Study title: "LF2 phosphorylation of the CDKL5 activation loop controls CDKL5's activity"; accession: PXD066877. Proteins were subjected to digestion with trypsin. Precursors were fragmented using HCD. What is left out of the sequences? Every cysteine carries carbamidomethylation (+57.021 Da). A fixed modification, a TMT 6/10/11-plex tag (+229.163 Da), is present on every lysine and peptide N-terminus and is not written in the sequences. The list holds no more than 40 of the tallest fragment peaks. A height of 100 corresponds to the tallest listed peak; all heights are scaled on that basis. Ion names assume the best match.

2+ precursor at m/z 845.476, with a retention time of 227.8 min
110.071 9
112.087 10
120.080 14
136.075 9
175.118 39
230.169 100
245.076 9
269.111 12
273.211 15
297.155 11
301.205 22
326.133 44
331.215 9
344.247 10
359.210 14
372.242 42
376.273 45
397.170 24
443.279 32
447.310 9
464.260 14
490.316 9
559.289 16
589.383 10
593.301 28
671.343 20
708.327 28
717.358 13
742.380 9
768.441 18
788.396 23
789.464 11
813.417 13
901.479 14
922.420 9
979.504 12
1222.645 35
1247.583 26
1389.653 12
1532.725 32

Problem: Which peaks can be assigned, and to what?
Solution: 230.169: cleaved tag, 376.273: y1, 788.396: b6, 559.289: b3, 901.479: b7, 359.210: b1, 717.358: b5, 789.464: y6, 589.383: y4, 447.310: y2, 331.215: a1

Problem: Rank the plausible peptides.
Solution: EAESAALAEAAAK
How sure: 99%
Other contenders: -

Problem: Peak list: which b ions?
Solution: b1, b3, b5, b6 and b7.